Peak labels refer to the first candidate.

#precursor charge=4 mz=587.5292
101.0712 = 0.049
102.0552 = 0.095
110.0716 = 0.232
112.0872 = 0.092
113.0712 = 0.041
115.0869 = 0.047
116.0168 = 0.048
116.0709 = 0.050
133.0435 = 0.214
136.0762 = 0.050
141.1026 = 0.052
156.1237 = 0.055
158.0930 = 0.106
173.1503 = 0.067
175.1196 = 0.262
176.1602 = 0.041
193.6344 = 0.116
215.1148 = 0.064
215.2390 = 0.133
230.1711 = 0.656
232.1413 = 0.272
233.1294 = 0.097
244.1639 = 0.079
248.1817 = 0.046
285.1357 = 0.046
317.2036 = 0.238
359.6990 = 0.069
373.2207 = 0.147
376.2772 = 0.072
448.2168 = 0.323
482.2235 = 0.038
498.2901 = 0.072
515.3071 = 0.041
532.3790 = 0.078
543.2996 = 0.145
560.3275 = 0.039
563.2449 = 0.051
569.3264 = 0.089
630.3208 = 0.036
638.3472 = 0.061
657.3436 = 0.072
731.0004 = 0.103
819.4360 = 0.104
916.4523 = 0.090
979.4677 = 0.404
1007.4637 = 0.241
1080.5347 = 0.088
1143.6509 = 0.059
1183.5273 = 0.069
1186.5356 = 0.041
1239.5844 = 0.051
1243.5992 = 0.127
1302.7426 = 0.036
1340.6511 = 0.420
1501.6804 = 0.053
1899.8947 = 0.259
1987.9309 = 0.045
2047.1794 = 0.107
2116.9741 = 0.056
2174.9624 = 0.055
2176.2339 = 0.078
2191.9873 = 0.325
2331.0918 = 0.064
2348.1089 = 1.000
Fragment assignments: y1 +R 175.1196, y2 +G 232.1413, y4 +SE 448.2168, y5 +D 563.2449, y7 +C(cam)K(tmt) 1080.5347, y8 +Y 1243.5992, y9 +P 1340.6511, b6 1007.4637, b11 1899.8947, y1-NH3 158.0930, y2-NH3 215.1148, b2-NH3 498.2901, b3-NH3 569.3264, a6 979.4677, int(K(tmt)DS) 560.3275, E immonium 102.0552, R-NH3 immonium 112.0872, C(cam) immonium 133.0435, Y immonium 136.0762, intact tag 230.1711
Shortlist:
1. (tmt)-REAC(cam)TC(cam)PYC(cam)K(tmt)DSEGR (secure)
Modified residues: a TMT 6/10/11-plex tag on the N-terminus, carbamidomethylation on C4, carbamidomethylation on C6, carbamidomethylation on C9 and a TMT 6/10/11-plex tag on K10
Chemical formula: C89[13C]8H157N27[15N]2O32S3
Calculated monoisotopic mass: 2346.0921 Da
Mass error: -1.9 ppm
Share of listed intensity explained: 46%
Backbone bonds with an ion: 7 of 14
Order taken from the database: R1-C6, C9-K10, S12-E13

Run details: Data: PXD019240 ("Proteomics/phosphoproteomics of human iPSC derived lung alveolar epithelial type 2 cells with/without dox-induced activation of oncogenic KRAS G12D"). Sample source (organism): Homo sapiens. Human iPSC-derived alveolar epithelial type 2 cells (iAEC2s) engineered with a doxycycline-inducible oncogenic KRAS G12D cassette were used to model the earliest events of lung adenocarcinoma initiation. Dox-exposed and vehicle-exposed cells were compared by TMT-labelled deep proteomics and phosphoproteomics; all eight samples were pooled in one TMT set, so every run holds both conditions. Experimental condition: strain: iPSC line with NKX2-1 GFP and SFTPC tdTomato reporters; material: iPSC-derived alveolar epithelial type 2 cells; genotype: doxycycline-inducible KRAS G12D in AAVS1; extract: whole proteome; tmt mix: doxycycline vs vehicle. Enzyme: trypsin. Tandem mass spectra were obtained on Q Exactive HF-X. Processing: isotope clusters collapsed and converted to charge 1; other peaks left as measured.